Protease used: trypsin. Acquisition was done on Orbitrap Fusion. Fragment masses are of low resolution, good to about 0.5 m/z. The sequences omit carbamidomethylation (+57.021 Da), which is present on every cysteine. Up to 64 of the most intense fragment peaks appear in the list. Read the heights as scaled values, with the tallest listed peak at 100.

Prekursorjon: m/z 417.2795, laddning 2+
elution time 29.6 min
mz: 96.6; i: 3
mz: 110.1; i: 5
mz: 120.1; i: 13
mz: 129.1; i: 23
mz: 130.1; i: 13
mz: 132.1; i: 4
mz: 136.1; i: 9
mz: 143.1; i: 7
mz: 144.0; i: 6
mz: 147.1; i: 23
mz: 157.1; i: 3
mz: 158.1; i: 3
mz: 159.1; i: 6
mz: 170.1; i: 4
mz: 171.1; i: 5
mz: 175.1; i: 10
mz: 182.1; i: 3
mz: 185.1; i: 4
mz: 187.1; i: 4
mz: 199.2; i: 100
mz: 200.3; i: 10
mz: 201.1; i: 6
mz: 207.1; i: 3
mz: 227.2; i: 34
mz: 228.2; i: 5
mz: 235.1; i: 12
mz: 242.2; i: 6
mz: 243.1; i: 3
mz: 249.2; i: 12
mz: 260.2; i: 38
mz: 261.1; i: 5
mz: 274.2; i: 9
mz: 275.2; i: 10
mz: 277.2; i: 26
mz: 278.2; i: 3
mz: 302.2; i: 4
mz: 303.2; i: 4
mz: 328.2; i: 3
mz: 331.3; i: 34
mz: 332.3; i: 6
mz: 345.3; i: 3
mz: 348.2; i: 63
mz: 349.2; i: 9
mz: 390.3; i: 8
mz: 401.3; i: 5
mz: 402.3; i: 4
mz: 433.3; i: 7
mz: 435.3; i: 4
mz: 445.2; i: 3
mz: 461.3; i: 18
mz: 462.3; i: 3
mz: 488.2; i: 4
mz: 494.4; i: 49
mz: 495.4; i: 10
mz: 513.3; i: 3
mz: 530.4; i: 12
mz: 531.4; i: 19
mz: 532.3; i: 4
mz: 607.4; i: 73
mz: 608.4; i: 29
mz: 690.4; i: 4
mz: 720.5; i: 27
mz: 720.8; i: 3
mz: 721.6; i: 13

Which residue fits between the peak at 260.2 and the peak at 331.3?
A difference of 71.1 is observed; it matches alanine (A), residue mass 71.0.

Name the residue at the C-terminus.
K, lysine.

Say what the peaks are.
129.1 is y1-H2O, 136.1 is immonium Y, 147.1 is y1, 199.2 is a2, 227.2 is b2, 242.2 is y2-H2O, 260.2 is y2, 331.3 is y3, 494.4 is y4, 495.4 is y4 iso1, 607.4 is y5, 608.4 is y5 iso1, 720.5 is y6

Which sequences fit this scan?
LLIYALK
Match probability: 99%

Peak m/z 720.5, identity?
m/z 720.5, ion y6, the last 6 residues (LIYALK), charge 1+.

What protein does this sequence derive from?
Uridylate kinase (pyrH, A9A2S4), residues 79 to 85.

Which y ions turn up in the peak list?
y1, y2, y3, y4, y5 and y6.